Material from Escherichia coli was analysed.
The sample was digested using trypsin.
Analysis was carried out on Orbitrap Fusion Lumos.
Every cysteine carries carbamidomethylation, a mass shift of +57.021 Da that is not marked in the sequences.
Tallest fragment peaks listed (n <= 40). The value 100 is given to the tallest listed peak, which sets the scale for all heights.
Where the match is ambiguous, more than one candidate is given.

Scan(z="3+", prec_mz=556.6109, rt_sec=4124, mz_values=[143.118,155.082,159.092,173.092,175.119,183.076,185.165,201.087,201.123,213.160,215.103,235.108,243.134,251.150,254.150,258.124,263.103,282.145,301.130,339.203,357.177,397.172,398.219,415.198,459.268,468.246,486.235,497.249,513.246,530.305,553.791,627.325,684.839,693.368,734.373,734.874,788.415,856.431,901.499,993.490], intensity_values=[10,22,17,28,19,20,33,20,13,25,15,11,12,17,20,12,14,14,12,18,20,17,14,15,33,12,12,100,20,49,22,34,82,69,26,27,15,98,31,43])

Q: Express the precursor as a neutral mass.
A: Taking the proton mass 1.00728 off the m/z and then multiplying by 3 gives 1666.811 Da.

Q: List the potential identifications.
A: EAVDFLHYYAGQVR
ID confidence: secure, 99%

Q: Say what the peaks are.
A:
a2+	173.09
y1+	175.12
b2-H2O+	183.08
b2+	201.09
int VD	215.10
int YA	235.11
int LH	251.15
int DF	263.10
b3-H2O+	282.15
int HY	301.13
b4-H2O+	397.17
int FLH	398.22
y4+	459.27
y8++	497.25
int DFLH	513.25
y5+	530.31
y9++	553.79
y10++	627.33
y11++	684.84
y6+	693.37
y12++	734.37
y12++ iso1	734.87
y7+	856.43
y8+	993.49

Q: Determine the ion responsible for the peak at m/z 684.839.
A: m/z 684.839 = y11++; the last 11 residues (DFLHYYAGQVR), charge 2+.

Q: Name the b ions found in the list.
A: b2.